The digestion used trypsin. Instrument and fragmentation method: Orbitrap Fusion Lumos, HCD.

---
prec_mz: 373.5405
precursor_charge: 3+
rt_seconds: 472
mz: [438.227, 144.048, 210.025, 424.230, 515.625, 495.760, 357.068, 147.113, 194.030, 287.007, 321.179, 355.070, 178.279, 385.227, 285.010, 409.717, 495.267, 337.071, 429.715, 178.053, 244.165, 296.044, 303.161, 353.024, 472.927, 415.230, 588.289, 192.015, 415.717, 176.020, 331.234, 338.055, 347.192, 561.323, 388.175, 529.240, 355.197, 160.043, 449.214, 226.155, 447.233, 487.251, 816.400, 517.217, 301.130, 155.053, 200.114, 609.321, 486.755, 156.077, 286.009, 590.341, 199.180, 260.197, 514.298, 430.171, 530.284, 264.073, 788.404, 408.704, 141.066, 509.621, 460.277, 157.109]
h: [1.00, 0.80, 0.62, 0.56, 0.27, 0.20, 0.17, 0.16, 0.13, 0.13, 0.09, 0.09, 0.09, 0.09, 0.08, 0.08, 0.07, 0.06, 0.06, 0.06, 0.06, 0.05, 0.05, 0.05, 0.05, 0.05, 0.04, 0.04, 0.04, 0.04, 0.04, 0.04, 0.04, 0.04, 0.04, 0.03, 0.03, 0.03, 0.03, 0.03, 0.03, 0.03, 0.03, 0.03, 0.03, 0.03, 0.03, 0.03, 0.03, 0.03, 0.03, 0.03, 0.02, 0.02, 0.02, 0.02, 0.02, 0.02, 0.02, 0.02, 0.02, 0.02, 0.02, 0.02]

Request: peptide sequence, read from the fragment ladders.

The precursor ion at m/z 373.5405 carries charge 3+, so its neutral mass is 1117.600 Da.

Stepping through the y ions from the C-terminus, beginning from water plus a proton (19.018):
y1 147.113: +128.095 = K
y2 244.165: +97.052 = P
y? 415.230: +171.065 = possibly G + N (order not shown)
y? 514.298: +99.068 = V
How far from the last y ion to MH+? 604.31 = a gap (residues unknown)

The steps fix [gap 604.31]V[gap 171.065]PK, where a mass stands for residues that they leave open.

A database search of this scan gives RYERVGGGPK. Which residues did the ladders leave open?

604.31 = RYER (calculated 604.308)
171.065 = GGG (calculated 171.064)
Calculated mass 1117.599 Da; observed 1117.600 Da.

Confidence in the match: secure
Fragment matches: 438.23 (b8^2); 147.11 (y1); 409.72 (b7^2); 429.72 (b8-NH3^2); 244.17 (y2); 303.16 (b4^2); 415.23 (y5); 588.29 (b4-NH3); 449.21 (b3); 226.16 (y2-H2O); 486.76 (b9^2); 514.30 (y6)